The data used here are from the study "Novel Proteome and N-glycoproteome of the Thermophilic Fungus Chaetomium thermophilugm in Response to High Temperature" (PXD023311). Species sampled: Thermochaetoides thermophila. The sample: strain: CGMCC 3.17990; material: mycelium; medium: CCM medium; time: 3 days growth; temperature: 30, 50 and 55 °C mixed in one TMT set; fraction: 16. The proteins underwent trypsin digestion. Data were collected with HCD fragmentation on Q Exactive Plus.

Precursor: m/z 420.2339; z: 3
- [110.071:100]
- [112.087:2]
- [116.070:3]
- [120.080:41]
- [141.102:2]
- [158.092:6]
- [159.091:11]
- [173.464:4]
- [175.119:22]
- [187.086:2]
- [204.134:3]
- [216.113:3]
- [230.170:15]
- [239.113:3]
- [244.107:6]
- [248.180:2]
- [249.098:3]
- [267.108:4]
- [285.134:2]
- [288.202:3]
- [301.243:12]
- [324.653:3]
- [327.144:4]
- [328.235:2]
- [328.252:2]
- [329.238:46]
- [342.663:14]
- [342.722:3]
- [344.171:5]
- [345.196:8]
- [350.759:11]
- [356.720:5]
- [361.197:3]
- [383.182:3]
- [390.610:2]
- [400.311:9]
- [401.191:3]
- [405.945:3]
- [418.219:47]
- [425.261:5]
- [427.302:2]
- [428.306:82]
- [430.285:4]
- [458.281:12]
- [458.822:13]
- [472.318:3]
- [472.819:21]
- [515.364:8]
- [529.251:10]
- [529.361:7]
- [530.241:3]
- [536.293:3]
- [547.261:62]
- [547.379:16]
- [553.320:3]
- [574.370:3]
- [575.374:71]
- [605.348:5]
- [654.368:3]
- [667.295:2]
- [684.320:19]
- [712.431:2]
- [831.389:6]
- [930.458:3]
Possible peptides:
- (+229.16)-VVFHEGWR - 99%
Mods: a TMT 6/10/11-plex tag on the N-terminus
Monoisotopic mass: 1257.6821 Da
Precursor mass error: -1.8 ppm
Intensity explained: 81%
Taxon: Chaetomium thermophilum
Order not shown by the fragments: none
Annotated peaks:
- 110.07: imm. H
- 428.31: b2
- 575.37: b3
- 547.26: y4
- 418.22: y3
- 329.24: b1
- 120.08: imm. F
- 175.12: y1
- 684.32: y5
- 547.38: a3
- 230.17: tag ion
- 342.66: y5^2+
- 301.24: a1
- 159.09: imm. W
- 529.25: y4-H2O
- 400.31: a2
- 158.09: y1-NH3
- 831.39: y6
- 244.11: int GW
- 344.17: y2-NH3
- 356.72: b4^2+
- 267.11: int HE
- 216.11: int GW-CO
- 930.46: y7
- 401.19: y3-NH3
- 239.11: int HE-CO
- 361.20: y2
- 249.10: int HE-H2O
- 712.43: b4
- 667.30: y5-NH3
- 285.13: int FH
- 112.09: imm. R-NH3
Probably mixed in: (+229.16)-DLFTQHLR (3+), giving y2 288.20, y3 425.26, b2 458.28, y4 553.32, b3 605.35, y5 654.37